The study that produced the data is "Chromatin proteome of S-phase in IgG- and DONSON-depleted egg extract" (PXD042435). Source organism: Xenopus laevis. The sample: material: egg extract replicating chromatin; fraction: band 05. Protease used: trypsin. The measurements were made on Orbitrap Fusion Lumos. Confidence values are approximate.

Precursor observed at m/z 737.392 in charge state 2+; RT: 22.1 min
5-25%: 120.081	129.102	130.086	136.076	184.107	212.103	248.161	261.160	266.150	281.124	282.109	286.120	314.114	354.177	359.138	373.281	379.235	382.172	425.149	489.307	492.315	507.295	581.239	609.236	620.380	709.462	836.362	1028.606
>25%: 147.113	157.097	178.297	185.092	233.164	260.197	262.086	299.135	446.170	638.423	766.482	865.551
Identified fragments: y1 (147.113), y2 (260.197), y3 (373.281), y6 (638.423), y7 (709.462), y8 (766.482), y9 (865.551), y10 (1028.606), b2 (185.092), b3 (299.135), b4 (446.170), b5 (609.236), b8 (836.362), y1-H2O (129.102), y1-NH3 (130.086), b3-H2O (281.124), b3-NH3 (282.109), b4-CH4SO (382.172), a2 (157.097), a5 (581.239), internal-PN-CO (184.107), internal-PN (212.103), internal-NM[Oxidation] (262.086), internal-APP (266.150), internal-PNM[Oxidation] (359.138), internal-PPAL (379.235), internal-NM[Oxidation]Y (425.149), internal-PPALI (492.315), imm. Y (136.076)
Best hit: SPNM[Oxidation]YVGAPPALIK [confident]
Elemental formula: C67H108N16O19S; Calculated mass: 1472.7697 Da; Backbone bonds with an ion: 10 of 13; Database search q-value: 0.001; Observed mass: 1472.769 Da; Residues whose order the peaks leave open: S1-P2, P9-A11